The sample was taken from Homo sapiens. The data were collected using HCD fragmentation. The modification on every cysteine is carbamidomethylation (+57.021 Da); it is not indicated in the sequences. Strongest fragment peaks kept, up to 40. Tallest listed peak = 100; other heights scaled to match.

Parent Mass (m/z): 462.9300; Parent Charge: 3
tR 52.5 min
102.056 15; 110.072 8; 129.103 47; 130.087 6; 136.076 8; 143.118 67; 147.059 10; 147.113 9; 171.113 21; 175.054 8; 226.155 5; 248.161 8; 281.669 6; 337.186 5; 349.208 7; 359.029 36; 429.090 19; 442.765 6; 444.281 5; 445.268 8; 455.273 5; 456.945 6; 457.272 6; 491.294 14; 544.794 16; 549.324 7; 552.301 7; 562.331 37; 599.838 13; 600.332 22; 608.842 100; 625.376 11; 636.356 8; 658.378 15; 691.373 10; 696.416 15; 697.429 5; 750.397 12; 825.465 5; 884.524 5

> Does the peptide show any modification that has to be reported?
No, there is none to report.

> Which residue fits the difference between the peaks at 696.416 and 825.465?
It works out to 129.049, which fits glutamate (E) (residue mass 129.043).

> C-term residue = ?
Lysine, written K.

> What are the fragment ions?
102.056 [Imm-E]; 129.103 [y1-18]; 130.087 [y1-17]; 143.118 [a2]; 147.113 [y1]; 171.113 [b2]; 248.161 [y2]; 281.669 [y5^2]; 337.186 [y6-18^2]; 455.273 [int(LRAN)]; 491.294 [y4]; 552.301 [y10^2]; 562.331 [y5]; 599.838 [y11-18^2]; 600.332 [y11-17^2]; 608.842 [y11^2]; 625.376 [b6]; 658.378 [y12^2]; 691.373 [y6]; 696.416 [b7]; 825.465 [b8]

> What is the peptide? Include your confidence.
1. AVLRANAEASRTK (good)

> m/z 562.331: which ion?
The m/z 562.331 peak is y5, meaning the last 5 residues (ASRTK), charge 1+.

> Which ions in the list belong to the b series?
b2, b6, b7 and b8.